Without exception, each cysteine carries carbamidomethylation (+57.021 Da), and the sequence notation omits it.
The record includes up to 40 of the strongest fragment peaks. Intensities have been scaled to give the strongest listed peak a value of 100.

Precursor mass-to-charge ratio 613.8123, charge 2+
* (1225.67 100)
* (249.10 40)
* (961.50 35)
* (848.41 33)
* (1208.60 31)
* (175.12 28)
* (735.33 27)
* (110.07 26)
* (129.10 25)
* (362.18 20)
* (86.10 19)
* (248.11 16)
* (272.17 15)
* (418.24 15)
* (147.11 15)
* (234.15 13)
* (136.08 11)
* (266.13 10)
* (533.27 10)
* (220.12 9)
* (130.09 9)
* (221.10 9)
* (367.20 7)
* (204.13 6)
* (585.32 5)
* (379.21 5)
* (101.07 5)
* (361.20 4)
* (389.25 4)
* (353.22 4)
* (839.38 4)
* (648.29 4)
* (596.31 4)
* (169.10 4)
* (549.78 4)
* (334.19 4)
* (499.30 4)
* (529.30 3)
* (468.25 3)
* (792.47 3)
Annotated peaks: 175.12 y1 | 418.24 y4 | 533.27 y5 | 648.29 y6 | 735.33 y7 | 848.41 y8 | 961.50 y9 | 549.78 y10++ | 266.13 b2 | 379.21 b3 | 248.11 b2-H2O | 249.10 b2-NH3 | 361.20 b3-H2O | 362.18 b3-NH3 | 101.07 a1 | 86.10 immonium L/I | 110.07 immonium H
Candidate: QHLISDDGSVR
How sure: 99%
Also possible: none close
Modified residues: none; Monoisotopic mass: 1225.6051 Da; Precursor mass error: +4.0 ppm; Bond coverage: 8 of 10; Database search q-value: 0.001

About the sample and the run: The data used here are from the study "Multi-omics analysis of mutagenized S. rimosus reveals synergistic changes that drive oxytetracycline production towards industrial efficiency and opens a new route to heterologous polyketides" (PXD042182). The sample material stems from Streptomyces rimosus subsp. rimosus. Cleavage enzyme: trypsin. The data come from Q Exactive HF. Charge deconvolution was applied to those fragments whose charge was readable.